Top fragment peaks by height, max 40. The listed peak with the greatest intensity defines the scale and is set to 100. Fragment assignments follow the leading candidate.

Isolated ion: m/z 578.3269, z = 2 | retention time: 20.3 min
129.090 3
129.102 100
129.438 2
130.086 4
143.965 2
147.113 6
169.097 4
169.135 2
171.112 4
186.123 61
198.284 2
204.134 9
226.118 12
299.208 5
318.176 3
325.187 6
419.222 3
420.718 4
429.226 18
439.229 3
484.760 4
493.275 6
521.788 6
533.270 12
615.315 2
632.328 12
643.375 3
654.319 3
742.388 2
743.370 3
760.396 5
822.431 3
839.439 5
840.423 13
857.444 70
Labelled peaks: y1 +K 147.113 | y2 +G 204.134 | y3 +N 318.176 | y4 +T 419.222 | y5 +N 533.270 | y6 +V 632.328 | y7 +Q 760.396 | y8 +P 857.444 | y8²⁺ 429.226 | y9²⁺ +K 493.275 | y10²⁺ +G 521.788 | b2 +IG 171.112 | b3 +K 299.208 | y1-H2O 129.102 | y1-NH3 130.086 | y2-H2O 186.123 | y6-NH3 615.315 | y7-H2O 742.388 | y7-NH3 743.370 | y8-H2O 839.439 | y8-NH3 840.423 | y8-NH3²⁺ 420.718 | y9-NH3²⁺ 484.760 | internal PQ 226.118 | internal PQV 325.187 | internal PQVN 439.229 | internal PQVNTN 654.319
Peptide call: IGKPQVNTNGK - secure, 99%
Chemical formula: C49H86N16O16
Theoretical neutral mass: 1154.6408 Da
Error: -1.3 ppm
Share of listed intensity explained: 95%
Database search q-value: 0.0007
Specificity: one end was not made by the enzyme
Order not shown by the fragments: none

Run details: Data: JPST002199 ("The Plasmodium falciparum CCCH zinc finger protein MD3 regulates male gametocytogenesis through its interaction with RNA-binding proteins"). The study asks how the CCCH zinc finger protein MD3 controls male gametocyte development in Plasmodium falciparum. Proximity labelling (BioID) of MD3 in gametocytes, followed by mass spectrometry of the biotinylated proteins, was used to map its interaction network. The sample: organism: Plasmodium falciparum. Proteins were proteolysed with trypsin. The method of fragmentation was HCD.